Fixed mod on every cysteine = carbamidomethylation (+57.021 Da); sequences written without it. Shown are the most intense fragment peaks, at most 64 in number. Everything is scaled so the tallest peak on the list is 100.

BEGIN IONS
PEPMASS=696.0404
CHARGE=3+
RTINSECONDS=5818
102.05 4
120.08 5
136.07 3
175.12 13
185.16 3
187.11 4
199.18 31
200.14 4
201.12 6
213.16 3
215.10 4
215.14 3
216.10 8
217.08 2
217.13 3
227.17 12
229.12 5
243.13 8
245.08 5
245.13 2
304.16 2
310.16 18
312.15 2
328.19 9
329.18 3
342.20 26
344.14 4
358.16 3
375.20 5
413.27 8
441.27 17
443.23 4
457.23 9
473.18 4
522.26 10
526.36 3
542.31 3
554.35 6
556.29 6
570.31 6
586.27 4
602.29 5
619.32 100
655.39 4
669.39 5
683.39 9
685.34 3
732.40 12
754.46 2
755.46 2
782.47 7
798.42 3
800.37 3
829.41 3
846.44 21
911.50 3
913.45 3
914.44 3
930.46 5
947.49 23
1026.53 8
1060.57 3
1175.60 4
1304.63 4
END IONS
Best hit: LIDVIEVEDITNLPFAER
Confidence in the match: confident
PTMs: none
Molecular formula: C94H152N22O31
Cleavages seen: 16 of 17
Measured neutral mass: 2085.099 Da
Order taken from the database: none
Fragment assignments: y1 +R (175.12) | y2 +E (304.16) | y3 +A (375.20) | y4 +F (522.26) | y5 +P (619.32) | y5(2+) (310.16) | y6 +L (732.40) | y7 +N (846.44) | y8 +T (947.49) | y9 +I (1060.57) | y10 +D (1175.60) | y11 +E (1304.63) | y16(2+) (930.46) | b2 +LI (227.17) | b3 +D (342.20) | b4 +V (441.27) | b5 +I (554.35) | b6 +E (683.39) | b8 +VE (911.50) | b9 +D (1026.53) | y5-17 (602.29) | y7-17 (829.41) | a2 (199.18) | a4 (413.27) | a5 (526.36) | int. VI-28 (185.16) | int. DV-28 (187.11) | int. ID-28 (201.12) | int. VI (213.16) | int. DV (215.10) | int. IT (215.14) | int. TN (216.10) | int. ED-28 (217.08) | int. PF-28 (217.13) | int. ID (229.12) | int. IE (243.13) | int. ED (245.08) | int. PF (245.13) | int. IDV (328.19) | int. ITN (329.18) | int. VED (344.14) | int. EVE (358.16) | int. DVIE (457.23) | int. EVED (473.18) | Imm-E (102.05) | Imm-F (120.08)

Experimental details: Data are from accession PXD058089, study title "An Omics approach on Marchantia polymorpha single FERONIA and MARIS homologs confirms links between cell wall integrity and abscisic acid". Source species: Marchantia polymorpha. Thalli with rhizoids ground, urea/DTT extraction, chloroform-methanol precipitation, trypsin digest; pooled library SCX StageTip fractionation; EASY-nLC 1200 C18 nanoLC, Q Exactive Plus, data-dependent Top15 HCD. Recorded for this sample: run type: fraction series; material: thallus with rhizoids; pooled conditions: Tak-1, Tak-2, Mpfer-1, Mpmri-1; extract: strong cation exchange fractionation; fraction: SCX fraction 8. The protease used was trypsin. How were the spectra acquired? On Q Exactive Plus, using HCD.